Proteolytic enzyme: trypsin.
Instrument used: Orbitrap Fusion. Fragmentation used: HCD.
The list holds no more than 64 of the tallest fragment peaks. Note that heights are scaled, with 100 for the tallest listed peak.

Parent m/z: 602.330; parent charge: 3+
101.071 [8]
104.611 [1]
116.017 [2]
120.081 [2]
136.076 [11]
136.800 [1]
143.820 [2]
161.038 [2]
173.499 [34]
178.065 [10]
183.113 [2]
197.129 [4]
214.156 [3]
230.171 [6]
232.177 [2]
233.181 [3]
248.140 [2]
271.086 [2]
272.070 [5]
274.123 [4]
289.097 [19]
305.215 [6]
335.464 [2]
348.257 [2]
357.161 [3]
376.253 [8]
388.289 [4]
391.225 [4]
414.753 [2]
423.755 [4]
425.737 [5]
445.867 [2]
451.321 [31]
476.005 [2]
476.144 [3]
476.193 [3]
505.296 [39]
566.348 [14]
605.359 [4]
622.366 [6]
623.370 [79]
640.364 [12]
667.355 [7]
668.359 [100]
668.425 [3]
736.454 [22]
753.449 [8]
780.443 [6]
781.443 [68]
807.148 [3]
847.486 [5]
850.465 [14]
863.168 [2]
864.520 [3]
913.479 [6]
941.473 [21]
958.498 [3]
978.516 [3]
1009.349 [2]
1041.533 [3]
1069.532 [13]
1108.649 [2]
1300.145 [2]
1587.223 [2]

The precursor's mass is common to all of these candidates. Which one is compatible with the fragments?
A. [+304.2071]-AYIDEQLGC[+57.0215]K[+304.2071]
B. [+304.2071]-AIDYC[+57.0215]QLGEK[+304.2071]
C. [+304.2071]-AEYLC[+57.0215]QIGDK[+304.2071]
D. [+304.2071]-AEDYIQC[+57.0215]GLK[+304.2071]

C, i.e. [+304.2071]-AEYLC[+57.0215]QIGDK[+304.2071].

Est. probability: 99%
Identified fragments: Q immonium 101.07, Y immonium 136.08, int(LC[+57.0215]) 274.12, int(C[+57.0215]Q) 289.10, intact tag 305.22, a1 348.26, b1 376.25, y5-H2O 2+ 423.76, y1 451.32, b2 505.30, y2 566.35, y3-H2O 605.36, y3 623.37, a3 640.36, b3 668.36, y4 736.45, a4 753.45, b4 781.44, y5-NH3 847.49, y5 864.52, a5 913.48, b5 941.47, a6 1041.53, b6 1069.53